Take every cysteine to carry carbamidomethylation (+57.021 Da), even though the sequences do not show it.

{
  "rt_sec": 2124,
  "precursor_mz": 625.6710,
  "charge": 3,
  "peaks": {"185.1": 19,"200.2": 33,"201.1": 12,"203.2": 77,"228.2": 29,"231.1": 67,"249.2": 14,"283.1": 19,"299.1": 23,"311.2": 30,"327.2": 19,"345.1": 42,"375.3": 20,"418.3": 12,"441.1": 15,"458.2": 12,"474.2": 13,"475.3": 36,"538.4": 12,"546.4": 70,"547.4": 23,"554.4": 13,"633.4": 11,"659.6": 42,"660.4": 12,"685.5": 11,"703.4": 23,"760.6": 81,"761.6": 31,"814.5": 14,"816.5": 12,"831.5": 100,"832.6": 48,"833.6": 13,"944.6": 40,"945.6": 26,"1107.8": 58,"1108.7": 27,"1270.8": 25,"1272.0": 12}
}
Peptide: TENIFYYLATIATARK
Match confidence: 0.99
Molecular formula: C87H135N21O25
Share of listed intensity explained: 71%
Bond coverage: 11 of 15
Protein: Small ribosomal subunit protein uS3c (rps3, Q08365)
Protein's organism: Chlamydomonas reinhardtii
Measured neutral mass: 1873.991 Da
Identified fragments: 475.3 (y4), 546.4 (y5), 659.6 (y6), 760.6 (y7), 831.5 (y8), 944.6 (y9), 1107.8 (y10), 554.4 (y10++), 1270.8 (y11), 231.1 (b2), 345.1 (b3), 458.2 (b4), 327.2 (b3-H2O), 203.2 (a2), 547.4 (y5 isotope), 660.4 (y6 isotope), 761.6 (y7 isotope), 832.6 (y8 isotope), 945.6 (y9 isotope), 1108.7 (y10 isotope)

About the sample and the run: organism=Chlamydomonas reinhardtii. Cryo-ground cells, digitonin solubilization, anti-FLAG magnetic bead pull-down with 3xFLAG peptide elution, short SDS-PAGE, in-gel trypsin digestion; nanoLC C18 30-min gradient, Orbitrap Fusion Lumos DDA positive mode, HCD ion-trap MS2. The sample: material: cells; genotype: expressing Venus-3xFLAG-tagged chloroplast protein; treatment: anti-FLAG affinity purification; medium: TP medium, air bubbling, 150 umol photons m-2 s-1 light; extract: FLAG pull-down eluate, in-gel tryptic digest. enzyme=trypsin. The peptides were measured on Orbitrap Fusion Lumos. Fragment masses are of low resolution, good to about 0.5 m/z.